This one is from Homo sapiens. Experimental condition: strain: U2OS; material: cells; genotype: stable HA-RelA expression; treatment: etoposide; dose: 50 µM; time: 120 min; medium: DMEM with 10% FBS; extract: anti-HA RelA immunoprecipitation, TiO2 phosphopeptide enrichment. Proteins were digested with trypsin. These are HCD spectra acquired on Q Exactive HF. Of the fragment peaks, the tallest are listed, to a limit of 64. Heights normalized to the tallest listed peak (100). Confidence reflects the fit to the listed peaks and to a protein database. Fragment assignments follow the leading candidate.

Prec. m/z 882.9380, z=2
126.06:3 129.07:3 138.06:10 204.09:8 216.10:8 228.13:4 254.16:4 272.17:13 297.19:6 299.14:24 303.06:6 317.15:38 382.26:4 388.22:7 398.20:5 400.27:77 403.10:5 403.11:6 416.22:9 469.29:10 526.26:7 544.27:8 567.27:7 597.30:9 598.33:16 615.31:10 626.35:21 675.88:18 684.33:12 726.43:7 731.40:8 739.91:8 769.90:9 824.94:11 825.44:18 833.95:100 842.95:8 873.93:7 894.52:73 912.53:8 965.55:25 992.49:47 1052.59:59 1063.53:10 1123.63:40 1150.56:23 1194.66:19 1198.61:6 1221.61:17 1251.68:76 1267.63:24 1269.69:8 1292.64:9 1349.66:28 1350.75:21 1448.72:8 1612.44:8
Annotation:
- y3 +PRK, 400.27
- y4 +S(ph), 567.27
- y8, 992.49
- y9 +A, 1063.53
- y10 +S, 1150.56
- y11 +A, 1221.61
- y12 +A, 1292.64
- y13 +G, 1349.66
- y14 +V, 1448.72
- b3 +TSQ, 317.15
- b4 +V, 416.22
- b6 +GA, 544.27
- b7 +A, 615.31
- b13, 1198.61
- y3-H2O, 382.26
- y4-H3PO4, 469.29
- y5-H3PO4, 598.33
- y6-H3PO4, 726.43
- y8-H3PO4, 894.52
- y9-H3PO4, 965.55
- y10-H3PO4, 1052.59
- y11-H3PO4, 1123.63
- y12-H3PO4, 1194.66
- y13-H3PO4, 1251.68
- y13-H3PO4 2+, 626.35
- y14-H3PO4, 1350.75
- y14-H3PO4 2+, 675.88
- y15-H3PO4 2+, 739.91
- b3-H2O, 299.14
- b4-H2O, 398.20
- b6-H2O, 526.26
- b7-H2O, 597.30
- b8-H2O, 684.33
- b14-H3PO4, 1267.63
- a4, 388.22
- p-H3PO4 2+, 833.95
- p-H2O 2+, 873.93
- int(GA), 129.07
- int(SQ), 216.10
- int(QV), 228.13
- int(PR), 254.16
- int(PAK), 297.19
Leading candidate: TSQVGAASAPAKES(ph)PRK
Match confidence: firm, 99%
Close rivals: nothing close
Chemical formula: C70H122N23O28P
Calculated monoisotopic mass: 1763.8567 Da
Error: +2.7 ppm
Intensity explained: 88%
Cleavages seen: 9 of 16
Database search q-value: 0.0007
Source protein: Treacle protein (TCOF1, Q13428)
Location: 368-384